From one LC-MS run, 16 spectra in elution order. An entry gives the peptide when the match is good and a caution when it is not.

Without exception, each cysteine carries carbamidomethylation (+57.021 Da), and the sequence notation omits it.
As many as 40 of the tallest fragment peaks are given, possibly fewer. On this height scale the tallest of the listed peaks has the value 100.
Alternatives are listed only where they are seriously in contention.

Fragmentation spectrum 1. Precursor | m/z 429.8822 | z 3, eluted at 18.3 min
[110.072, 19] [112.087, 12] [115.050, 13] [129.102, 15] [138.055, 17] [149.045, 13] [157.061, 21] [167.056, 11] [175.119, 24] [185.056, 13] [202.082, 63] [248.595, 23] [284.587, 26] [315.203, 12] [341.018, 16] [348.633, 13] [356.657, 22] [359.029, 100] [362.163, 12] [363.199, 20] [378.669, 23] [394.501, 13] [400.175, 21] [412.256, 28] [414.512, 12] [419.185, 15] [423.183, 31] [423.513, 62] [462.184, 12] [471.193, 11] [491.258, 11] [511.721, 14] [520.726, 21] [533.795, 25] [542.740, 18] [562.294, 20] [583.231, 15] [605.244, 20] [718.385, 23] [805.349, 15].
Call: YRPTDDGAPPAK [90%]
Precursor error: -0.6 ppm
Share of listed intensity explained: 9%
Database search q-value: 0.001
Assigned peaks:
112.087 → immonium R-NH3
129.102 → y1-H2O
315.203 → y3
412.256 → y4
805.349 → b7

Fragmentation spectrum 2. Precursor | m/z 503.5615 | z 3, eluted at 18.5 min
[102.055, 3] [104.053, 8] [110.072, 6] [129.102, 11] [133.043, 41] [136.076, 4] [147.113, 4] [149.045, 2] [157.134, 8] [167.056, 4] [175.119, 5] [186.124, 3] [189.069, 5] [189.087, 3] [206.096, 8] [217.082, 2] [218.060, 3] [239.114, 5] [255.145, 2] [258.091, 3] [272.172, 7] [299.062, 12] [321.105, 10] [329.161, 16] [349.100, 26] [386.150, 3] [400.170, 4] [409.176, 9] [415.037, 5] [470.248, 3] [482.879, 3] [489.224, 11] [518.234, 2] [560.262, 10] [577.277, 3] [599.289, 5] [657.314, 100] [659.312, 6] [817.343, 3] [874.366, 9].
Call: SEEKPM(+15.99)DVSAM(+15.99)PR [90%]
Precursor error: -1.3 ppm
Share of listed intensity explained: 9%
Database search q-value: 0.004
Taxon: Mus musculus
Assigned peaks:
102.055 → immonium E
104.053 → immonium M
175.119 → y1
189.087 → a2
217.082 → b2
255.145 → y2-NH3
272.172 → y2
518.234 → y9^2
577.277 → y5
Further peaks fit a co-eluting peptide: MGCPAGCPR (2+, m/z 503.21): b2 189.069, b3 349.100, y4 489.224, y5 560.262, y6 657.314, y7 817.343, y8 874.366

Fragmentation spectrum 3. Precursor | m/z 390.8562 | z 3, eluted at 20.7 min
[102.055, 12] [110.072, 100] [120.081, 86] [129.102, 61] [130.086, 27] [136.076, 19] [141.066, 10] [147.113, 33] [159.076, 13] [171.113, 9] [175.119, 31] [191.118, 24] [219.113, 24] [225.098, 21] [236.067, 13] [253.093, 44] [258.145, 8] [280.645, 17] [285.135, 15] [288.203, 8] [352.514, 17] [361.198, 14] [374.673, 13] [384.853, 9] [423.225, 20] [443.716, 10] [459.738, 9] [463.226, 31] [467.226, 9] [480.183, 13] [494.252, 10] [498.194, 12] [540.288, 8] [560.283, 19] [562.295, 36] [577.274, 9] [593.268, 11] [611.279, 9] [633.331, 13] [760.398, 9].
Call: DHGTSIHFEK [99%]
Precursor error: +0.2 ppm
Share of listed intensity explained: 69%
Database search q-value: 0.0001
Taxon: Mus musculus
Assigned peaks:
102.055 → immonium E
110.072 → immonium H
120.081 → immonium F
129.102 → y1-H2O
130.086 → y1-NH3
141.066 → internal-GT-H2O
147.113 → y1
159.076 → internal-GT
225.098 → a2
253.093 → b2
258.145 → y2-H2O
280.645 → y4^2
285.135 → internal-HF
352.514 → y9^3
374.673 → b7^2
384.853 → precursor-H2O^3
423.225 → y3
459.738 → y8^2
480.183 → b5-H2O
498.194 → b5
560.283 → y4
593.268 → b6-H2O
611.279 → b6
760.398 → y6

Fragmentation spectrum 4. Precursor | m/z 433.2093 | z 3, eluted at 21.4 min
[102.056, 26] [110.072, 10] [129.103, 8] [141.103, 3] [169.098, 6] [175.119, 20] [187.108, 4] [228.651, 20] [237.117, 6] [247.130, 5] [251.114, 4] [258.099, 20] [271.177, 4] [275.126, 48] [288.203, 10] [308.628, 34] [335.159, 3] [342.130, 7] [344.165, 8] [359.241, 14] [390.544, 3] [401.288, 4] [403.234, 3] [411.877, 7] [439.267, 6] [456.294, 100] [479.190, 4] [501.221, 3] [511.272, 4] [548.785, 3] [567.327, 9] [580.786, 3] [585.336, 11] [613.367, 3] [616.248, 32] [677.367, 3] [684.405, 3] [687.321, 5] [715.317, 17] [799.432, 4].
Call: M(+15.99)ESEKEM(+15.99)LLR [90%]
Precursor error: +0.5 ppm
Share of listed intensity explained: 17%
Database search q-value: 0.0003
Taxon: Mus musculus
Assigned peaks:
102.056 → immonium E
175.119 → y1
271.177 → y2-NH3
288.203 → y2
401.288 → y3
403.234 → y6^2
411.877 → precursor-CH4SO^3
511.272 → y8^2
613.367 → y5-CH4SO
677.367 → y5
Further peaks fit a co-eluting peptide: HHPEDVEPALR (3+, m/z 433.89): b2 275.126, y3 359.241, y4 456.294, b4 501.221, y5 585.336, b5 616.248, y6 684.405, b6 715.317, y7 799.432

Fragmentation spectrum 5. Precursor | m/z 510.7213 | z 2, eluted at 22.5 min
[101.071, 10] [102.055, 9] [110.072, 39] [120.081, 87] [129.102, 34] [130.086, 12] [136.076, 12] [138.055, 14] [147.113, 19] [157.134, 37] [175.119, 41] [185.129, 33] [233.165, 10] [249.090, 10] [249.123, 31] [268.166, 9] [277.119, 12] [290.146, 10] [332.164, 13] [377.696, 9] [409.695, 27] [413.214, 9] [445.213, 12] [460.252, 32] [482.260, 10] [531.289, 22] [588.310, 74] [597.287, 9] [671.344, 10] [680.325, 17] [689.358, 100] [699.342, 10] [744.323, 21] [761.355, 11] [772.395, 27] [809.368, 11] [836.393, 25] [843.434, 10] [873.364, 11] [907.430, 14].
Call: FEM(+15.99)DTYAK [99%]
Precursor error: +1.0 ppm
Share of listed intensity explained: 32%
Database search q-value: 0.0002
Taxon: Mus musculus
Assigned peaks:
102.055 → immonium E
120.081 → immonium F
129.102 → y1-H2O
130.086 → y1-NH3
136.076 → immonium Y
147.113 → y1
249.123 → a2
277.119 → b2
482.260 → y4
597.287 → y5
680.325 → y6-CH4SO
744.323 → y6
809.368 → y7-CH4SO
873.364 → y7
Further peaks fit a co-eluting peptide: LAM(+15.99)TGAGIDR (2+, m/z 510.76): y1 175.119, b2 185.129, y2 290.146, b3 332.164, y4 460.252, y5 531.289, y6 588.310, y7 689.358, y8 836.393, y9 907.430

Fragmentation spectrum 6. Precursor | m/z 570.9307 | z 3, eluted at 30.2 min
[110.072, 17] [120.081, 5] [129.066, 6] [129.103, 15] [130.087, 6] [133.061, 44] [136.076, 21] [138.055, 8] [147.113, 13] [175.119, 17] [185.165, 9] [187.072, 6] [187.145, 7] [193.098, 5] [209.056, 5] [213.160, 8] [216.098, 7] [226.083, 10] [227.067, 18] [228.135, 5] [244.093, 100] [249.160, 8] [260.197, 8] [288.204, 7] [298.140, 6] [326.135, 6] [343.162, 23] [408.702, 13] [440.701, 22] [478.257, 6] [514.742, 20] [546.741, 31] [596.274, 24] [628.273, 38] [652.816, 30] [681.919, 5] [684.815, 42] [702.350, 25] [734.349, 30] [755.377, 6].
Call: DQVIYPDSAEDM(+15.99)RR [99%]
Precursor error: +1.4 ppm
Share of listed intensity explained: 74%
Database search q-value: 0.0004
Taxon: Mus musculus
Assigned peaks:
136.076 → immonium Y
175.119 → y1
185.165 → internal-VI-CO
213.160 → internal-VI
216.098 → a2
226.083 → b2-H2O
227.067 → b2-NH3
228.135 → internal-QV
244.093 → b2
326.135 → b3-NH3
343.162 → b3
408.702 → y7-CH4SO^2
440.701 → y7^2
478.257 → y3
514.742 → y9-CH4SO^2
546.741 → y9^2
596.274 → y10-CH4SO^2
628.273 → y10^2
652.816 → y11-CH4SO^2
684.815 → y11^2
702.350 → y12-CH4SO^2
734.349 → y12^2

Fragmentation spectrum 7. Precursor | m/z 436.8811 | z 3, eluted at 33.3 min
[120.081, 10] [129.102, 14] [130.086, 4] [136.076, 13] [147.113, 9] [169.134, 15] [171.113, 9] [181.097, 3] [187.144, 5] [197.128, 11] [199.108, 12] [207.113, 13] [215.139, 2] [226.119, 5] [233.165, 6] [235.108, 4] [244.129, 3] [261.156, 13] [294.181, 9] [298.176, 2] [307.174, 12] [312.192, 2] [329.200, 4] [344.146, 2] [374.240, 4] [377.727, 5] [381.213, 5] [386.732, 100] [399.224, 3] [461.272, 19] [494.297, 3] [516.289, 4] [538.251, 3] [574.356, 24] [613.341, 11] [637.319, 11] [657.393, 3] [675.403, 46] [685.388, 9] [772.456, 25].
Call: KKDDFFM(+15.99)SFK [90%]
Precursor error: -0.4 ppm
Share of listed intensity explained: 12%
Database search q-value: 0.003
Taxon: Mus musculus
Assigned peaks:
120.081 → immonium F
129.102 → b2^2
130.086 → y1-NH3
147.113 → y1
244.129 → b4^2
294.181 → y2
381.213 → y3
Further peaks fit a co-eluting peptide: VPTISINK (2+, m/z 436.27): b2 197.128, y2 261.156, b3 298.176, y3 374.240, y4 461.272, y5 574.356, y6 675.403, y7 772.456

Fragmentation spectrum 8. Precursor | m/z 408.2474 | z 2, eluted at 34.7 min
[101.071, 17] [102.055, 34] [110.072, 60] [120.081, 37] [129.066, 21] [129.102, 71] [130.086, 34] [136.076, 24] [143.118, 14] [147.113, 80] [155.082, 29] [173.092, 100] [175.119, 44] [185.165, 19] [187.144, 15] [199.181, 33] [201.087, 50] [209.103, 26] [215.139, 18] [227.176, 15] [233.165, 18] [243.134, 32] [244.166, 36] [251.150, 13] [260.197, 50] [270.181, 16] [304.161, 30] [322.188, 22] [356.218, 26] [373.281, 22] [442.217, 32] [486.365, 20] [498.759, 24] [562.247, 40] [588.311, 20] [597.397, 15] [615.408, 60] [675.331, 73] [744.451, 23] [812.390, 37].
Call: AEELLLK [75%]; alternatively AEELILK [20%]
Mass alone cannot separate the I and L versions.
Assigned peaks for the first candidate:
102.055 → immonium E
129.102 → y1-H2O
130.086 → y1-NH3
147.113 → y1
173.092 → a2
201.087 → b2
260.197 → y2
356.218 → internal-ELL
373.281 → y3
486.365 → y4
597.397 → y5-H2O
615.408 → y5
744.451 → y6

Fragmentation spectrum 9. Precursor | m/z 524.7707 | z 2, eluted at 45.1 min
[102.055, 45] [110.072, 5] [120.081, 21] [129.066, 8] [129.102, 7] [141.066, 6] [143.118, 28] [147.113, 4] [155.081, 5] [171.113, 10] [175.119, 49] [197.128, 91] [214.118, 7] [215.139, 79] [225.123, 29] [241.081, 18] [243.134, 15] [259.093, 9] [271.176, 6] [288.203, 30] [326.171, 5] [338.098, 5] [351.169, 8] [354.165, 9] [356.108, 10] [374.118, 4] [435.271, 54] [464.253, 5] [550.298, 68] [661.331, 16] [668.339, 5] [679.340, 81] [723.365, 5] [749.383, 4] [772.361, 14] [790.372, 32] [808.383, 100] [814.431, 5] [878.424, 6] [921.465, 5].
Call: GLEDGLLGM(+15.99)K [90%]
Precursor error: -0.2 ppm
Share of listed intensity explained: 13%
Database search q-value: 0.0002
Taxon: Mus musculus
Assigned peaks:
102.055 → immonium E
129.102 → y1-H2O
143.118 → a2
147.113 → y1
171.113 → b2
351.169 → y3
464.253 → y4
749.383 → y7
814.431 → y8-CH4SO
878.424 → y8
Further peaks fit a co-eluting peptide: ELEEDFIR (2+, m/z 525.76): y1 175.119, b2 243.134, y2 288.203, y3 435.271, y4 550.298, y5 679.340, y6 808.383, y7 921.465

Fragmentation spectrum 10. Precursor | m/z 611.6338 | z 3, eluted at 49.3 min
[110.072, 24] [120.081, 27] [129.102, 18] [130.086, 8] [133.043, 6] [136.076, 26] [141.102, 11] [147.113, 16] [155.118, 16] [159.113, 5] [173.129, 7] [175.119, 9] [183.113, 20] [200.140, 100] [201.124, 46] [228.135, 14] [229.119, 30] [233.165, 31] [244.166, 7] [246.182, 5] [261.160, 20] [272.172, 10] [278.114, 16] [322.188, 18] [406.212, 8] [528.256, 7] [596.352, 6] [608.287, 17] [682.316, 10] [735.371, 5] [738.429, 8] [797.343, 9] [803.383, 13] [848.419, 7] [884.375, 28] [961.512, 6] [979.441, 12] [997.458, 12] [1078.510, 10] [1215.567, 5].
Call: NIYNIHVEDSLECVK [99%]
Precursor error: +1.2 ppm
Share of listed intensity explained: 63%
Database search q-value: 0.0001
Taxon: Mus musculus
Assigned peaks:
110.072 → immonium H
129.102 → y1-H2O
130.086 → y1-NH3
133.043 → immonium C(cam)
136.076 → immonium Y
147.113 → y1
173.129 → internal-SL-CO
183.113 → internal-SL-H2O
200.140 → a2
201.124 → internal-SL
228.135 → b2
229.119 → internal-VE
246.182 → y2
278.114 → internal-YN
406.212 → y3
528.256 → internal-YNIH
608.287 → y10^2
735.371 → y6
803.383 → y13^2
979.441 → y8
1078.510 → y9
1215.567 → y10

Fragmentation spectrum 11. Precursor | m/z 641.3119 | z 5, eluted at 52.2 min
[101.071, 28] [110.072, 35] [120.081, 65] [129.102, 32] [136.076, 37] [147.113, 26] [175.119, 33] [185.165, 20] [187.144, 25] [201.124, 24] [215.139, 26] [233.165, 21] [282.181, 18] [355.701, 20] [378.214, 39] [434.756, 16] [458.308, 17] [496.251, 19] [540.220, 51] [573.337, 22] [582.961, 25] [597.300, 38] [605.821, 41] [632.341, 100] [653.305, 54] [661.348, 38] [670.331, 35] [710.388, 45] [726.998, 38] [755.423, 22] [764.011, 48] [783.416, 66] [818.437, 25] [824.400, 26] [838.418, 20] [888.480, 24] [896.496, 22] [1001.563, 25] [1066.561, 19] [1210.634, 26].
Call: LFGHSQLLQSDDDVGDHQPFANAHDVLAR [90%]
Precursor error: +0.1 ppm
Share of listed intensity explained: 49%
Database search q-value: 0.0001
Taxon: Mus musculus
Assigned peaks:
101.071 → immonium Q
110.072 → immonium H
120.081 → immonium F
175.119 → y1
233.165 → a2
355.701 → y6^2
458.308 → y4
573.337 → y5
582.961 → y16^3
605.821 → y11^2
653.305 → b6-NH3
670.331 → b6
710.388 → y6
726.998 → y20^3
755.423 → a7
783.416 → b7
824.400 → y15^2
896.496 → b8
1210.634 → y11

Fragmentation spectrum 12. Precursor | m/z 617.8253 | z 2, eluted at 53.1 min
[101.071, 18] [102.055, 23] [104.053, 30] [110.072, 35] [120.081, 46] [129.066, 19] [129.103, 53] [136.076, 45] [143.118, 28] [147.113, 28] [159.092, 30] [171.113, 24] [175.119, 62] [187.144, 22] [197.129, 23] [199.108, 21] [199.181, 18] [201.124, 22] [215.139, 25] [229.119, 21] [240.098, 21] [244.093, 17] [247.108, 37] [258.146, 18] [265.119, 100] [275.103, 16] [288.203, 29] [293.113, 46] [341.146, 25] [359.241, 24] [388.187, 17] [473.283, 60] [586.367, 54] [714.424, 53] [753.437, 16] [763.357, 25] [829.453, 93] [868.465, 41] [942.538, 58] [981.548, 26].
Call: EYLDQLNALR [99%]
Precursor error: +0.6 ppm
Share of listed intensity explained: 55%
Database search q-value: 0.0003
Taxon: Mus musculus
Assigned peaks:
101.071 → immonium Q
102.055 → a1
136.076 → immonium Y
175.119 → y1
201.124 → internal-LD-CO
229.119 → internal-LD
244.093 → internal-DQ
265.119 → a2
275.103 → b2-H2O
288.203 → y2
293.113 → b2
359.241 → y3
388.187 → b3-H2O
473.283 → y4
586.367 → y5
714.424 → y6
829.453 → y7
942.538 → y8

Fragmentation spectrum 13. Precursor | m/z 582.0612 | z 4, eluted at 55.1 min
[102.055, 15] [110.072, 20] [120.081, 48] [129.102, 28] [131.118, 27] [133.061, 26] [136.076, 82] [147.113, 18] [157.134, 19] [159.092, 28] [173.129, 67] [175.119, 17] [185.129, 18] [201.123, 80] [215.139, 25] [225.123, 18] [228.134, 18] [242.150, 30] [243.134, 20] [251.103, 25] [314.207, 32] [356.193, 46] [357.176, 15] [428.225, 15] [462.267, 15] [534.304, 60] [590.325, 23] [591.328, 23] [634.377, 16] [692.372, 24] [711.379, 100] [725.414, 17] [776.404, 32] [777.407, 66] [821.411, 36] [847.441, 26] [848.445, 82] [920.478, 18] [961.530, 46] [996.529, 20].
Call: LQDYPSLSHIVVYVPSVHGSK [90%]
Precursor error: -0.3 ppm
Share of listed intensity explained: 28%
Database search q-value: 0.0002
Taxon: Mus musculus
Assigned peaks:
110.072 → immonium H
129.102 → y1-H2O
136.076 → immonium Y
147.113 → y1
225.123 → b2-NH3
242.150 → b2
356.193 → y7^2
357.176 → b3
428.225 → y4
711.379 → y7
Further peaks fit a co-eluting peptide: SLLAWQSLSR (2+, m/z 580.82): y1 175.119, b2 201.123, b3 314.207, y4 462.267, y5 590.325, y6 776.404, y7 847.441

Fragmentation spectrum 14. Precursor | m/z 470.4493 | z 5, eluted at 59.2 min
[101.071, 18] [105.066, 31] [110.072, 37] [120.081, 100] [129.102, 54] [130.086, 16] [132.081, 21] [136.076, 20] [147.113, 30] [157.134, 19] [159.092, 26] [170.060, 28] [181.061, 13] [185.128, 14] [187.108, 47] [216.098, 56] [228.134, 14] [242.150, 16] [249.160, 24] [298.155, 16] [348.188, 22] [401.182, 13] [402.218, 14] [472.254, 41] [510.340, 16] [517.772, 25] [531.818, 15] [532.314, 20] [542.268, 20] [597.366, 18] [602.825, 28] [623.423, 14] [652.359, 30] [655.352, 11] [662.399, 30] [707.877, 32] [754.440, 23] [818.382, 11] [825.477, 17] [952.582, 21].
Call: WKGPSFDVQVGLHELLGHGSGK [90%]
Precursor error: +1.2 ppm
Share of listed intensity explained: 55%
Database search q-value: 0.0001
Assigned peaks:
101.071 → immonium Q
110.072 → immonium H
120.081 → immonium F
129.102 → y1-H2O
130.086 → y1-NH3
147.113 → y1
159.092 → immonium W
187.108 → y2-NH3
228.134 → internal-VQ
298.155 → b2-NH3
348.188 → y4
401.182 → b7-NH3^2
402.218 → y12^3
517.772 → y10^2
542.268 → y6
602.825 → y12^2
652.359 → y13^2
655.352 → y7
707.877 → y14-NH3^2
818.382 → b7

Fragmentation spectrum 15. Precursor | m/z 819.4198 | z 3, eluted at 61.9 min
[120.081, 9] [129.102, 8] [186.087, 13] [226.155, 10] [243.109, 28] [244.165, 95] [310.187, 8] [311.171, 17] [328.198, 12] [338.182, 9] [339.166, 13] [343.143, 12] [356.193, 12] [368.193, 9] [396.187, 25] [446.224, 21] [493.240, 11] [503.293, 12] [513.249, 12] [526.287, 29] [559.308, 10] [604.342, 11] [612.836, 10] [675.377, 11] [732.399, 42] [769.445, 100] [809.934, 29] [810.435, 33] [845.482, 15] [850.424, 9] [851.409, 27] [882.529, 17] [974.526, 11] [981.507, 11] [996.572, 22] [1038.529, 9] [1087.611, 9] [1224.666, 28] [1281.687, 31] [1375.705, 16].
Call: STPHGTEQGDFLVLELGATGASLR [90%]
Precursor error: +1.3 ppm
Share of listed intensity explained: 15%
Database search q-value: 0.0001
Taxon: Mus musculus
Assigned peaks:
120.081 → immonium F
503.293 → y5
604.342 → y6
675.377 → y7
732.399 → y8
845.482 → y9
974.526 → y10
1087.611 → y11

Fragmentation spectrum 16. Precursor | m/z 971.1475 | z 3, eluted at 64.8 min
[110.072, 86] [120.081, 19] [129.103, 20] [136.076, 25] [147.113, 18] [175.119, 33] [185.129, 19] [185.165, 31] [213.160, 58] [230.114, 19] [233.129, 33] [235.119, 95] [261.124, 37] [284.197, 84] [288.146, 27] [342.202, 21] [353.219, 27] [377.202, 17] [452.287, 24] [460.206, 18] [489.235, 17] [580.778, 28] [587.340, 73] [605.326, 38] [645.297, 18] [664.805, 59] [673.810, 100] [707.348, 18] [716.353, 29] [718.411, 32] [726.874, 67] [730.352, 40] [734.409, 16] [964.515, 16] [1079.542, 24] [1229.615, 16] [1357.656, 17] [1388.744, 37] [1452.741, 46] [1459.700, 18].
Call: HPAPEYHSLQEGLPYLDM(+15.99)VISETLR [90%]
Precursor error: -0.5 ppm
Share of listed intensity explained: 69%
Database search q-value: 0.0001
Taxon: Mus musculus
Assigned peaks:
110.072 → immonium H
136.076 → immonium Y
175.119 → y1
185.165 → internal-VI-CO
213.160 → internal-VI
233.129 → internal-PY-CO
235.119 → b2
261.124 → internal-PY
288.146 → b3-H2O
460.206 → b8^2
489.235 → internal-PYLD
580.778 → b10^2
605.326 → y5
645.297 → b11^2
664.805 → b12-H2O^2
673.810 → b12^2
718.411 → y6
726.874 → y12^2
730.352 → b13^2
964.515 → y8
1079.542 → y9
1388.744 → y12-CH4SO
1452.741 → y12
1459.700 → b13

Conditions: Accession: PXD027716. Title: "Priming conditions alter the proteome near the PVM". Organism of origin: Mus musculus. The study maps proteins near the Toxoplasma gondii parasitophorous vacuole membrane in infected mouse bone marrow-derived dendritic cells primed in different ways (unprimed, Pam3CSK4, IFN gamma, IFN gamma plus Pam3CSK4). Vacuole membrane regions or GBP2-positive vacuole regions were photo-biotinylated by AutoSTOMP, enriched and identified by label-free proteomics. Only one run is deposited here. The sample: strain: T. gondii ME49 expressing GFP and luciferase; material: bone marrow-derived dendritic cells; treatment: Toxoplasma gondii infection; time: 2 h post-infection. Digestion: trypsin. Precursors were fragmented using HCD; instrument: Q Exactive HF.